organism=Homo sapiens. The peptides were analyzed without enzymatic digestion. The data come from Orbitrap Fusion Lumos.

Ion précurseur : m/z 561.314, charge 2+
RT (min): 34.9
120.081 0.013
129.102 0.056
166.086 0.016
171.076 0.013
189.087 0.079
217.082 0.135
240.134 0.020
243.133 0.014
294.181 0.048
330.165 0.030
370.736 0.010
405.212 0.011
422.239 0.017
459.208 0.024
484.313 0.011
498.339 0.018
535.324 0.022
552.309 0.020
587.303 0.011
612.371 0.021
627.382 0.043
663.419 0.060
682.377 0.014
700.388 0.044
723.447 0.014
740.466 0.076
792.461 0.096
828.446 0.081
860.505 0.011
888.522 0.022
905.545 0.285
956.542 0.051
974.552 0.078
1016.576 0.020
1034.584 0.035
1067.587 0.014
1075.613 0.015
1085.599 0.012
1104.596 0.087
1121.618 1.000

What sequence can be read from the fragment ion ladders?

From precursor m/z 561.314 and charge 2+, the neutral mass comes to 1120.613 Da.

y-ion series, C-terminus onward, starting at 19.018 (water plus a proton):
y1 166.086: +147.068 = F
y2 294.181: +128.095 = K
y3 422.239: +128.058 = Q
y4 535.324: +113.085 = L/I
y5 663.419: +128.095 = K
y6 792.461: +129.042 = E
y7 905.545: +113.084 = L/I
y8 1034.584: +129.039 = E
Delta mass, final y ion to intact peptide (MH+): 87.04 = S

Series: b; read from: N-terminus; start: a proton (1.007):
b2 217.082: +216.075 = possibly C + L/I, or D + T, or E + S
b3 330.165: +113.083 = L/I
b4 459.208: +129.043 = E
b5 587.303: +128.095 = K
b6 700.388: +113.085 = L/I
b7 828.446: +128.058 = Q
b8 956.542: +128.096 = K
Beyond the last b ion, up to the whole peptide (MH+, less water): 147.07 = F

The peptide SELEKIQKF is the match, with a theoretical mass of 1120.613 Da. The masses do not tell L from I, so that choice is not read from the ladders.

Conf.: 99%
What each peak is: 120.081 = immonium F | 166.086 = y1 | 189.087 = a2 | 217.082 = b2 | 243.133 = internal EL | 294.181 = y2 | 330.165 = b3 | 405.212 = y3-NH3 | 422.239 = y3 | 459.208 = b4 | 484.313 = internal LEKI | 498.339 = internal KIQK | 535.324 = y4 | 552.309 = parent-H2O++ | 587.303 = b5 | 663.419 = y5 | 682.377 = b6-H2O | 700.388 = b6 | 792.461 = y6 | 828.446 = b7 | 888.522 = y7-NH3 | 905.545 = y7 | 956.542 = b8 | 1016.576 = y8-H2O | 1034.584 = y8 | 1121.618 = parent